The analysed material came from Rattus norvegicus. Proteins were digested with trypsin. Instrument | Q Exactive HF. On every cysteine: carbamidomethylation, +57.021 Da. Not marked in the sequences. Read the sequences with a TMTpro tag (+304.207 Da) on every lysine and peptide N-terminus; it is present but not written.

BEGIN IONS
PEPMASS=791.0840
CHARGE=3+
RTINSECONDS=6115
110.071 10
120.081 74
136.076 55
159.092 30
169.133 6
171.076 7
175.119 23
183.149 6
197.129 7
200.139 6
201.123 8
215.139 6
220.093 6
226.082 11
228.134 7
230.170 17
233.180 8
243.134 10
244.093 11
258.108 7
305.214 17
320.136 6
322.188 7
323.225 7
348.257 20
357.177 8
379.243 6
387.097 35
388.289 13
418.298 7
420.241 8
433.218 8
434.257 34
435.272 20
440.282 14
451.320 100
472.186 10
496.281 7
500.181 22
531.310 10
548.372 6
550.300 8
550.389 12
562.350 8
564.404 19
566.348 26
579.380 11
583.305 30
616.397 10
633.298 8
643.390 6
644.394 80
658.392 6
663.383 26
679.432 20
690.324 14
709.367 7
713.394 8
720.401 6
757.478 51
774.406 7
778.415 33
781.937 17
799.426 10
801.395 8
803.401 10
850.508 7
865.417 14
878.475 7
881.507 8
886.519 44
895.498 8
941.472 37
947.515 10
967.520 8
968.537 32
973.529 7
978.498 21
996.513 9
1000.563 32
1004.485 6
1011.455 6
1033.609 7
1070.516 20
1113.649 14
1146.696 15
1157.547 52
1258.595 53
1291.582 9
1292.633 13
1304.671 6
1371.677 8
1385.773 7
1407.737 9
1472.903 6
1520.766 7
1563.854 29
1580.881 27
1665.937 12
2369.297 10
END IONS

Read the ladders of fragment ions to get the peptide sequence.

For the precursor at m/z 791.0840 in charge state 3+, the neutral mass is 2370.230 Da.

y series, read from the C-terminus, starting from water plus a proton (19.018):
y1 175.119: +156.101 = R
y2 322.188: +147.069 = F
y3 435.272: +113.084 = L/I
y4 550.300: +115.028 = D
y5 663.383: +113.083 = L/I
y6 778.415: +115.032 = D
y7 941.472: +163.057 = Y
y8 1070.516: +129.044 = E
y9 1157.547: +87.031 = S
y10 1258.595: +101.048 = T
y11 1371.677: +113.082 = L/I
Last y ion to whole peptide (MH+): 999.56 = a gap (residues unknown)

b series, reading in from the N-terminus, initial value a proton (1.007):
b1 434.257: +433.250 = E with the terminal +304.21
b2 531.310: +97.053 = P
b3 644.394: +113.084 = L/I
b4 757.478: +113.084 = L/I
b5 886.519: +129.041 = E
b6 1000.563: +114.044 = N
b7 1113.649: +113.086 = L/I

Sequence matched: EPLLENLTSEYDLDLFR (theoretical mass 2370.228 Da). These steps cannot tell L from I.

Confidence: almost certain
Matched peaks: y1 175.119, y2 322.188, y3 435.272, y4 550.300, y5 663.383, y6 778.415, y7 941.472, y8 1070.516, y9 1157.547, y10 1258.595, y11 1371.677, b1 434.257, b2 531.310, b3 644.394, b4 757.478, b5 886.519, b6 1000.563, b7 1113.649, a3 616.397, internal-LT-H2O 197.129, internal-NL-CO 200.139, internal-LT 215.139, internal-EN-H2O 226.082, internal-NL 228.134, internal-LE 243.134, internal-EN 244.093, internal-LEN 357.177, immonium F 120.081, immonium Y 136.076, whole tag 305.214